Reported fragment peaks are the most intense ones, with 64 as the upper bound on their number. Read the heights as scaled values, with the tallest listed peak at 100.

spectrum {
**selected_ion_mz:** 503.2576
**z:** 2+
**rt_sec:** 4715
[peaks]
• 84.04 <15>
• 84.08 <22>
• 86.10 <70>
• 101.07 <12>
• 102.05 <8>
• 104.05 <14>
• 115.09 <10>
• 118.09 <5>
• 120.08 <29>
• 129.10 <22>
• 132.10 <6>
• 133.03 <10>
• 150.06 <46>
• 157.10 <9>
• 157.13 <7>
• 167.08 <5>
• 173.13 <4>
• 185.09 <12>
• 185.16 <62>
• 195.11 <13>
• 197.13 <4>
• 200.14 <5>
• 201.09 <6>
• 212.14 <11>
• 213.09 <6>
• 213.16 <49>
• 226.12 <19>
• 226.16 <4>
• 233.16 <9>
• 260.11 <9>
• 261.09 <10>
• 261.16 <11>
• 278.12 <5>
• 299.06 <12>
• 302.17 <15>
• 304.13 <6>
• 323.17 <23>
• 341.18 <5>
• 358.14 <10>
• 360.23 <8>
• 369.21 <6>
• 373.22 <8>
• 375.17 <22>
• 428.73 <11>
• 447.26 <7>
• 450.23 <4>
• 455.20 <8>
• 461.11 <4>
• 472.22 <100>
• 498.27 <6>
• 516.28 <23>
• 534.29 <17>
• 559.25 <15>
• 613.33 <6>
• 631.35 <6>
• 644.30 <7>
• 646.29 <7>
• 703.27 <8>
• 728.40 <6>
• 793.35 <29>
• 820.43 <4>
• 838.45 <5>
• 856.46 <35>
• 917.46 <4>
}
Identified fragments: y1 +M 150.06; y2 +Q 278.12; y3 +P 375.17; y4 +P 472.22; y5 +S 559.25; y6 +S 646.29; y7 +F 793.35; b2 +VL 213.16; b3 +F 360.23; b4 +S 447.26; b5 +S 534.29; b6 +P 631.35; b7 +P 728.40; b8 +Q 856.46; y2-H2O 260.11; y2-NH3 261.09; y3-NH3 358.14; y4-NH3 455.20; b5-H2O 516.28; b6-H2O 613.33; b8-H2O 838.45; a2 185.16; SP-CO internal 157.10; SP-H2O internal 167.08; SP internal 185.09; PP internal 195.11; PQ internal 226.12; LF-CO internal 233.16; LF internal 261.16; PPQ internal 323.17; imm. Q-NH3 84.04; imm. L/I 86.10; imm. Q 101.07; imm. M 104.05; imm. F 120.08
Best match: VLFSSPPQM
Estimated confidence: very strong, 99%
Theoretical neutral mass: 1004.5001 Da | Matched intensity: 76% | Backbone bonds with an ion: 7 of 8 | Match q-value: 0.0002 | Source protein: DNA replication licensing factor MCM4 (MCM4, P33991) | Protein's organism: Homo sapiens | Observed mass: 1004.501 Da | Order taken from the database: V1-L2

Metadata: Source organism: Homo sapiens. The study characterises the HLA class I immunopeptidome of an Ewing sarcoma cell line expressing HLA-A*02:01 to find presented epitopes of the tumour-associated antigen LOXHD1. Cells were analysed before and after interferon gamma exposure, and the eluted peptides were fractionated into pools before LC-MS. The sample: run type: fraction series; strain: SK-N-MC expressing HLA-A*02:01; material: cells; health: Ewing sarcoma; treatment: interferon gamma; dose: 100 IU/mL; time: 24 h; extract: HLA class I peptides (bb7.2 immunoprecipitation); fraction: 1. A protease was not used on the sample before the peptides were measured. Which instrument and fragmentation? Orbitrap Fusion and HCD.